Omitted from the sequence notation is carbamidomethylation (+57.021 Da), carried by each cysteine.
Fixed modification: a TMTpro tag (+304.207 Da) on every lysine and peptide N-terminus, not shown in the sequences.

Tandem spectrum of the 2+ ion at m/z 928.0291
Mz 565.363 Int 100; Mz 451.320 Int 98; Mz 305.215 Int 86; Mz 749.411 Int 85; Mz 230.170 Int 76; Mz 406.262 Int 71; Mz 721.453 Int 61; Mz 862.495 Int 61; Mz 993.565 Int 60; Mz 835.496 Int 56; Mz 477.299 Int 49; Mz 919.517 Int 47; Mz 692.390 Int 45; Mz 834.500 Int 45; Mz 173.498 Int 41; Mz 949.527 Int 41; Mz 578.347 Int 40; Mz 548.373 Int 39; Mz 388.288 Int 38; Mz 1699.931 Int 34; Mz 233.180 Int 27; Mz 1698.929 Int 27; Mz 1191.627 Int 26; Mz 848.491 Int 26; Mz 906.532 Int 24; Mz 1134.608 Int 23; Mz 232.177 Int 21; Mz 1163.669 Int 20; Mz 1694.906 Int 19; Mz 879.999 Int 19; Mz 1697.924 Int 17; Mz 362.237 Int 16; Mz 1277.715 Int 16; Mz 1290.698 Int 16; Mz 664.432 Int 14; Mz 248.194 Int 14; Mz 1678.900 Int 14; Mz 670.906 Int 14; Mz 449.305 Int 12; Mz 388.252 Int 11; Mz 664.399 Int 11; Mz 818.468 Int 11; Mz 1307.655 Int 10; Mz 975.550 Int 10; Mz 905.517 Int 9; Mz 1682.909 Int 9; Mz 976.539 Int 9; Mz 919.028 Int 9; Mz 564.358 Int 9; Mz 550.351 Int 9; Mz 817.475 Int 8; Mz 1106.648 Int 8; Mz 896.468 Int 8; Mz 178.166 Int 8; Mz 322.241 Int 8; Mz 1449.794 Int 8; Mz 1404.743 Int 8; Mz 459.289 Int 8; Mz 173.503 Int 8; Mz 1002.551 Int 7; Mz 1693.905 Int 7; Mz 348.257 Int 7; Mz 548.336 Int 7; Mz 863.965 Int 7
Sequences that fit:
* TATNGISANGVNK: 99%
Chemical formula: C66[13C]14H137N19[15N]4O26 | Theoretical neutral mass: 1854.0456 Da | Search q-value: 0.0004 | Protein's organism: Rattus norvegicus
Marked peaks: 451.320 [y(1)] | 565.363 [y(2)] | 664.432 [y(3)] | 721.453 [y(4)] | 835.496 [y(5)] | 906.532 [y(6)] | 993.565 [y(7)] | 1106.648 [y(8)] | 1163.669 [y(9)] | 1277.715 [y(10)] | 1449.794 [y(12)] | 406.262 [b(1)] | 477.299 [b(2)] | 578.347 [b(3)] | 692.390 [b(4)] | 749.411 [b(5)] | 862.495 [b(6)] | 949.527 [b(7)] | 1134.608 [b(9)] | 1191.627 [b(10)] | 1290.698 [b(11)] | 1404.743 [b(12)] | 548.336 [y(2)-17] | 818.468 [y(5)-17] | 975.550 [y(7)-18] | 976.539 [y(7)-17] | 459.289 [b(2)-18] | 1002.551 [b(8)-18] | 449.305 [a(2)] | 550.351 [a(3)] | 664.399 [a(4)] | 834.500 [a(6)] | 919.028 [p-18(2+)] | 919.517 [p-17(2+)] | 305.215 [cleaved tag]

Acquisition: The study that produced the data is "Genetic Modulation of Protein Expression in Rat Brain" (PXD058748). Organism of origin: Rattus norvegicus. The digestion used trypsin. Precursors were fragmented using HCD; instrument: Orbitrap Fusion.